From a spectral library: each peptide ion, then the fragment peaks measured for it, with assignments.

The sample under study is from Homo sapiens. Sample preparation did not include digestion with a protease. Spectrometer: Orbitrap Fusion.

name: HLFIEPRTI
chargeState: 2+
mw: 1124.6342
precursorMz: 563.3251
data:
  1125.6519: 100  # precursor
  875.5056: 22  # y(7)
  110.0720: 13  # H immonium
  486.3074: 8  # y(4)
  988.5901: 8  # y(8)
  251.1523: 8  # b(2)
  223.1569: 7  # a(2)
  908.3522: 7
  219.1357: 5
  505.2043: 4
  728.4360: 3  # y(6)
  86.0970: 3  # L/I immonium
  554.8007: 3
  120.0815: 3  # F immonium
  809.2841: 2
  178.1352: 2
  762.4192: 2
  1009.4024: 2
  380.2107: 2  # b(3)-H2O
  118.0868: 2
  554.3240: 1  # precursor-H2O²⁺
  233.1669: 1
  546.2806: 1
  528.2708: 1
  745.4374: 1
  237.1363: 1
  261.1620: 1
  173.4818: 1
  615.3524: 1  # y(5)
  84.0811: 1
  173.1297: 1
Estimated confidence: 0.99

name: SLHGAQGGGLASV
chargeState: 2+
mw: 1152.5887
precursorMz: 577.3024
data:
  1153.5919: 100  # precursor
  1152.4725: 51
  1503.7251: 25
  949.4841: 24  # b(11)
  878.4459: 15  # b(10)
  765.3628: 13  # b(9)
  1036.5215: 13  # b(12)
  86.0959: 9  # L/I immonium
  205.1179: 9  # y(2)
  355.0693: 8
  1135.5837: 7
  110.0708: 6  # H immonium
  1088.4751: 6
  1018.5073: 6  # b(12)-H2O
  199.1801: 5
  931.4721: 5  # b(11)-H2O
  166.0527: 4
  1134.4614: 4
  850.4528: 4  # a(10)
  612.2805: 4
  725.3641: 4
  594.2981: 4  # b(6)
  499.1960: 3
  840.3882: 3
  227.1750: 3
  987.4279: 3
  253.0926: 2
  428.1153: 2
  118.0858: 2  # y(1)
  313.0883: 2
  439.7266: 2  # b(10)²⁺
  285.0090: 2
  320.1711: 2  # b(3)-H2O
  1117.5703: 2
  173.4810: 2
  338.1823: 2  # b(3)
  1616.8026: 2
  159.1122: 2
  159.0761: 2
  695.8246: 2
  129.1018: 2
  166.0858: 2
  395.2025: 2  # b(4)
  425.7289: 2
  195.0871: 1
  299.0612: 1
  541.2008: 1
  276.1548: 1  # y(3)
  1070.4624: 1
  373.0806: 1
  805.9255: 1
  708.3398: 1  # b(8)
  187.1075: 1  # y(2)-H2O
  737.3679: 1  # a(9)
  923.4297: 1
Estimated confidence: 0.99

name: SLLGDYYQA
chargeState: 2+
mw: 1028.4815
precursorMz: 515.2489
data:
  143.1177: 100
  136.0752: 99  # Y immonium
  86.0961: 92  # L/I immonium
  993.5010: 63
  171.1127: 45
  841.4084: 44
  173.1281: 41  # a(2)
  534.2931: 38
  201.1233: 37  # b(2)
  496.2406: 33
  1029.6205: 33
  223.1076: 32
  118.0861: 31
  1029.4805: 30
  358.1971: 30
  673.3226: 30
  1011.5132: 29
  219.1339: 27
  940.4407: 27  # b(8)
  403.1980: 24
  251.1026: 24
  421.2085: 24
  812.3840: 23  # b(7)
  478.2298: 22
  912.4459: 22
  649.3193: 20  # b(6)
  315.1666: 19
  894.4366: 19
  829.3792: 17  # y(7)
  697.3556: 17
  859.4174: 16
  258.1449: 16
  591.3142: 15
  609.3242: 15
  278.1135: 15
  333.1765: 14
  375.2030: 14
  364.1868: 13
  216.0977: 13
  101.0707: 13  # Q immonium
  895.4258: 13
  249.1598: 13
  506.2988: 13
  201.0869: 13  # y(2)-NH3
  84.0428: 11
  379.1612: 11
  240.1343: 10
  794.3742: 10  # b(7)-H2O
  477.2014: 9
  90.0549: 9  # y(1)
  817.4674: 9
  227.1026: 8
  679.3463: 8
  286.1399: 8  # internal-LGD
  742.3399: 8
  277.1547: 8
  132.1014: 8
  399.1979: 7
  393.2136: 7
  1008.4981: 7
  316.1506: 7
  754.3779: 7
  87.0552: 7
  811.3965: 7
Estimated confidence: 0.90

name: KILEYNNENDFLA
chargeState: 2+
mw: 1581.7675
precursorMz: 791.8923
data:
  1582.7729: 100  # precursor
  1493.7278: 31  # b(12)
  1380.6426: 22  # b(11)
  1233.5726: 16  # b(10)
  120.0807: 7  # F immonium
  1564.7511: 4
  203.1387: 3  # y(2)
  738.8558: 3  # b(12)-NH3²⁺
  129.1021: 2
  1004.5035: 2  # b(8)
  647.3752: 2  # b(5)
  173.4816: 2
  355.2707: 2  # b(3)
  1363.6152: 2  # b(11)-NH3
  1216.5457: 1  # b(10)-NH3
  1365.6312: 1
  676.8262: 1
  733.3644: 1
  1352.6473: 1  # a(11)
  197.1650: 1
  738.3702: 1
Estimated confidence: 0.99

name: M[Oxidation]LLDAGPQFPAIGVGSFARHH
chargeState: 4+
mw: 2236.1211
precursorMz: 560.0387
data:
  722.3828: 100
  950.4946: 68
  607.3573: 64
  1248.6526: 55  # y(12)
  835.4672: 34
  286.1401: 33
  143.1178: 30
  502.2647: 28  # y(4)-H2O
  171.1129: 19
  437.2512: 19
  1395.7283: 15  # y(13)
  2237.1272: 14  # precursor
  201.1238: 13
  551.7994: 13
  842.4072: 12  # b(8)
  508.2881: 11
  399.2243: 10
  514.2516: 10
  623.3153: 10
  989.4789: 9  # b(9)
  684.3563: 9
  371.2294: 8
  967.4854: 8  # y(9)
  120.0808: 6  # F immonium
  811.3970: 6  # y(7)
  229.1187: 6
  851.4255: 5
  617.2974: 5  # b(6)
  550.3354: 5
  1151.6069: 5  # y(11)
  274.1877: 5
  401.1674: 4
  1003.5200: 4
  1080.5676: 4  # y(10)
  847.4189: 4
  932.4827: 3
  736.3983: 3
  833.4155: 3
  303.1457: 3
  475.7506: 3
  605.3051: 3
  420.2248: 3
  731.3703: 3
  1620.8470: 3  # y(15)
  169.0972: 3
  136.0759: 3
  2219.1147: 2
  571.2732: 2
  666.3455: 2
  344.1459: 2
  704.3730: 2
  488.2670: 2
  338.1828: 2
  890.4373: 2
  226.1192: 2
  257.1610: 2
  141.1024: 2
  490.2777: 2
  156.0769: 2  # y(1)
  496.2409: 2
  754.3785: 2  # y(6)
  486.2564: 2
  1111.5983: 2
  353.2185: 1
Estimated confidence: 0.99